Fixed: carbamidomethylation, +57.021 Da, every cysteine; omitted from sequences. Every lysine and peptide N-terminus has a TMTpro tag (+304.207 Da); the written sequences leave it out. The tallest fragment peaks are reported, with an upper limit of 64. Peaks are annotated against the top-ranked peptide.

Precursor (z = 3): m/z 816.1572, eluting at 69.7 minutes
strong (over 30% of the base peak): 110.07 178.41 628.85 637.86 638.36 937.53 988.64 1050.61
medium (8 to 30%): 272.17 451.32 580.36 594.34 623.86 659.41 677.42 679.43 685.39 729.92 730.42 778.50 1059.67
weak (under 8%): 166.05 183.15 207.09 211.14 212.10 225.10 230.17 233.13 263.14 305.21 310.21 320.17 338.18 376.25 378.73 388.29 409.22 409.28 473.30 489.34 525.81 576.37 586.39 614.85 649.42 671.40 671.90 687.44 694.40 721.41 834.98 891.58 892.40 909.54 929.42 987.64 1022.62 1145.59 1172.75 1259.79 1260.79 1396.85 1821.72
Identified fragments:
110.07 imm H
183.15 internal PI-CO
207.09 internal HS-H2O
211.14 internal PI
225.10 internal HS
305.21 intact tag
310.21 internal PIV
320.17 internal IHS-H2O
338.18 internal IHS
376.25 b(1)
409.22 internal HSLA
409.28 internal PIVV
451.32 y(1)
489.34 b(2)
576.37 b(3)
580.36 y(2)
594.34 b(8)^2
628.85 b(9)-H2O^2
637.86 b(9)^2
638.36 b(9)^2 13C
649.42 a(4)
659.41 b(4)-H2O
677.42 b(4)
679.43 y(3)
685.39 b(10)-H2O^2
694.40 b(10)^2
729.92 b(11)^2
730.42 b(11)^2 13C
778.50 y(4)
834.98 b(13)^2
891.58 y(5)
909.54 a(6)
937.53 b(6)
988.64 y(6)
1022.62 a(7)
1050.61 b(7)
1059.67 y(7)
1172.75 y(8)
1259.79 y(9)
1260.79 y(9) 13C
1396.85 y(10)
Proposed sequence: ALSTPYIHSLAPIVVEK - 0.99
PTMs: only the fixed ones | Chemical formula: C102[13C]14H190N22[15N]4O30 | Monoisotopic mass: 2445.4492 Da | Precursor mass error: +0.2 ppm | Cleavages seen: 15 of 16 | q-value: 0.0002 | Protein: HEAT repeat-containing protein 5B (HEATR5B, Q9P2D3) | Location: 1918-1934 | Measured neutral mass: 2445.450 Da | Order taken from the database: P5-Y6

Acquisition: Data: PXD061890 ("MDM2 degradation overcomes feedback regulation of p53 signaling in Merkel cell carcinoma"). Organism: Homo sapiens. The proteins had been digested by trypsin. Spectra from Orbitrap Fusion Lumos, fragmentation method HCD.